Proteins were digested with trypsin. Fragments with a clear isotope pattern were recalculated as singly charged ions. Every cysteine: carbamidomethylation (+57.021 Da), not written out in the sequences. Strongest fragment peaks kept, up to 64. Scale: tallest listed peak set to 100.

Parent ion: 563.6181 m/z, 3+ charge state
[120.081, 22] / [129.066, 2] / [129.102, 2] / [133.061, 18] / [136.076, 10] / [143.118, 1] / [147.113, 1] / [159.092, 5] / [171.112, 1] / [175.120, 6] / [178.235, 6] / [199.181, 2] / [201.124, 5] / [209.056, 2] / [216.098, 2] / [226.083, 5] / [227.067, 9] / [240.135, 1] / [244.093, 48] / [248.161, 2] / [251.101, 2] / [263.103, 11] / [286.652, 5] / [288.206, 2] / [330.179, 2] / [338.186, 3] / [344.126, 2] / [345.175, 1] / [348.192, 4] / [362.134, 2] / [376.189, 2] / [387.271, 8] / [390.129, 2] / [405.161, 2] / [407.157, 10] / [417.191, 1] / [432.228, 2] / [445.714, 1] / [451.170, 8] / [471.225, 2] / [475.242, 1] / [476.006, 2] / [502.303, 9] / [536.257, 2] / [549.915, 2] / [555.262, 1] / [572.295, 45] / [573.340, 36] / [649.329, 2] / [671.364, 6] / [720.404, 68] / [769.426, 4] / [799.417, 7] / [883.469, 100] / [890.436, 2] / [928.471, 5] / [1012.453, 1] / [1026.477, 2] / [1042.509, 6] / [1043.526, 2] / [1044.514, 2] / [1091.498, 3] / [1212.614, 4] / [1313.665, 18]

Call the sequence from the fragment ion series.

From precursor m/z 563.6181 and charge 3+, the neutral mass comes to 1687.832 Da.

y ladder as read from the C-terminus, with water plus a proton (19.018) as the base:
y1 175.120: +156.102 = R
y2 338.186: +163.066 = Y
y3 475.242: +137.056 = H
y4 572.295: +97.053 = P
y5 671.364: +99.069 = V
y6 799.417: +128.053 = Q
y7 928.471: +129.054 = E
y8 1042.509: +114.038 = N
y10 1212.614: +170.105 = a gap, perhaps A + V, or G + L/I
y11 1313.665: +101.051 = T
Step from the last y ion to MH+: 375.17 = a gap, not read here

Starting from a proton (1.007), the b series reads from the N-terminus:
b2 263.103: +262.096 = a gap, perhaps D + F, or M + M
b3 376.189: +113.086 = L/I
b? 890.436: +514.247 = a gap, not read here

Combined: <262.096>LT<170.105>NEQVPHYR. These steps give only the mass of each gap. Each L may be isoleucine.

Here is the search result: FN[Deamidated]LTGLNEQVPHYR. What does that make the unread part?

FN[Deamidated] weighs 262.095, for the gap of 262.096.
GL weighs 170.106, for the gap of 170.105.
Total: 1687.832 Da calculated, 1687.832 Da from the precursor.

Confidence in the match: 0.98
Interpreted peaks:
120.081,imm F
136.076,imm Y
175.120,y1
263.103,b2
286.652,y4++
338.186,y2
348.192,a3
376.189,b3
471.225,internal NEQV
475.242,y3
572.295,y4
671.364,y5
799.417,y6
890.436,b8
928.471,y7
1042.509,y8
1212.614,y10
1313.665,y11